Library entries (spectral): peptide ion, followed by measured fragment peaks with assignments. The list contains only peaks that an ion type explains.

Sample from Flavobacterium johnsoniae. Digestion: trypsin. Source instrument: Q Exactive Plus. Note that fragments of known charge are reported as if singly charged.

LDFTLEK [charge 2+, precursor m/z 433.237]
peak(84.045, 0.02)[imm(E-H2O)] peak(84.081, 0.07)[imm(K-NH3)] peak(86.097, 1.00)[imm(L/I)] peak(120.081, 0.16)[imm(F)] peak(129.102, 0.09)[y1-H2O]
peak(130.086, 0.05)[y1-NH3] peak(147.112, 0.10)[y1] peak(201.123, 0.16)[a2] peak(229.118, 0.10)[b2] peak(258.143, 0.07)[y2-H2O]
peak(276.154, 0.06)[y2] peak(346.140, 0.03)[internal DFT-H2O] peak(364.149, 0.04)[internal DFT] peak(389.240, 0.08)[y3] peak(459.220, 0.03)[b4-H2O]
peak(490.284, 0.05)[y4] peak(637.353, 0.21)[y5] peak(734.371, 0.02)[y6-H2O] peak(752.379, 0.23)[y6]
Match probability: 99%